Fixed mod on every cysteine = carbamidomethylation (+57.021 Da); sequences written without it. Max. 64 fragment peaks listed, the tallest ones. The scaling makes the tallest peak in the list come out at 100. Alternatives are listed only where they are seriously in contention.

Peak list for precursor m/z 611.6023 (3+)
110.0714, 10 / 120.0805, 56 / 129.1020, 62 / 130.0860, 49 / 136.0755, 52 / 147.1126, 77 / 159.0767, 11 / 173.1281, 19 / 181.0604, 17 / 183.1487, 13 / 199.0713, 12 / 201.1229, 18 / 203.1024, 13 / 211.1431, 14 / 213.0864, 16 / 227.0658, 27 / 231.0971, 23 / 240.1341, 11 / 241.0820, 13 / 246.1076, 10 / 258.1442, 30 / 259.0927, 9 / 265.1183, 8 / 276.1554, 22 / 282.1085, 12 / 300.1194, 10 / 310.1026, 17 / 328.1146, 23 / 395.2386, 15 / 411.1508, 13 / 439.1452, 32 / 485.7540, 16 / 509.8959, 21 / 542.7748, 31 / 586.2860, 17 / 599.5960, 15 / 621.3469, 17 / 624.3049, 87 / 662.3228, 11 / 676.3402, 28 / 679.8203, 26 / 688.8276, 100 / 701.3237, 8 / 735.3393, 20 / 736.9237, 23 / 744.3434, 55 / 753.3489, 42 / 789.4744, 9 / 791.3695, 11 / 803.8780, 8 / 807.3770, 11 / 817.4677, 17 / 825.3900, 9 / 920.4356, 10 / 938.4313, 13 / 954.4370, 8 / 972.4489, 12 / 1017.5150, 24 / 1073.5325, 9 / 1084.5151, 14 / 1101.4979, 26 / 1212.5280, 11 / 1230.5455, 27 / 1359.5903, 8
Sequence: (pyro)-EDTEEYNLRDYFEK
Reliability: moderate
Observed mass: 1831.785 Da
Identified fragments: 147.1126 y1, 276.1554 y2, 586.2860 y4, 485.7540 y7++, 542.7748 y8++, 624.3049 y9++, 688.8276 y10++, 753.3489 y11++, 803.8780 y12++, 227.0658 b2, 328.1146 b3, 129.1020 y1-H2O, 130.0860 y1-NH3, 258.1442 y2-H2O, 679.8203 y10-H2O++, 744.3434 y11-H2O++, 310.1026 b3-H2O, 439.1452 b4-H2O, 199.0713 a2, 300.1194 a3, 203.1024 internal-TE-CO, 213.0864 internal-TE-H2O, 231.0971 internal-TE, 241.0820 internal-EE-H2O, 259.0927 internal-EE, 120.0805 Imm-F, 136.0755 Imm-Y

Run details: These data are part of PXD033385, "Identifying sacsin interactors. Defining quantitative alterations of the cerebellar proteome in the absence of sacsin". The study covers Homo sapiens and Mus musculus. Proteins were subjected to digestion with trypsin. Fragmented using HCD.